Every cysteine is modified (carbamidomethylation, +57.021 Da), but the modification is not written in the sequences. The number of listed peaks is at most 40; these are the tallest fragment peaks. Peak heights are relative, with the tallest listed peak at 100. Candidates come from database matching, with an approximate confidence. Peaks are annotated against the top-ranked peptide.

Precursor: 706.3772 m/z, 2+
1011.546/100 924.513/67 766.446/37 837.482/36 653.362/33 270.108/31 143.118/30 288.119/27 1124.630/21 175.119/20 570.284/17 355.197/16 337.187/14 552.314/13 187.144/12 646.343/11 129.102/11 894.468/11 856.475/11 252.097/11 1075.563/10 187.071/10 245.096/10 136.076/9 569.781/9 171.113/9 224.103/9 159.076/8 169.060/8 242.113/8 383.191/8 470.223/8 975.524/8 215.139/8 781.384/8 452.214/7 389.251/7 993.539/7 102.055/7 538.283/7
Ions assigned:
y1 +R 175.119
y3 +TL 389.251
y4 +Y 552.314
y5 +T 653.362
y6 +L 766.446
y7 +A 837.482
y8 +S 924.513
y9 +S 1011.546
y10 +L 1124.630
b2 +EG 187.071
b3 +T 288.119
y9-H2O 993.539
b2-H2O 169.060
b3-H2O 270.108
b4-H2O 383.191
b5-H2O 470.223
a1 102.055
a2 159.076
internal TL-CO 187.144
internal TL 215.139
immonium Y 136.076
Likeliest peptide: EGTLSSALTYTLR (0.99)
Calculated mass: 1410.7355 Da
Precursor mass error: +3.1 ppm
Intensity explained: 69%
Bonds covered: 10 of 12
Species: Danio rerio
Residues whose order the peaks leave open: E1-G2, T11-L12

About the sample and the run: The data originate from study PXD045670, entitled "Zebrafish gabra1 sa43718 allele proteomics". Material from Danio rerio was analysed. Sample details: material: whole brain homogenate. For digestion, trypsin was used. Which instrument? Q Exactive.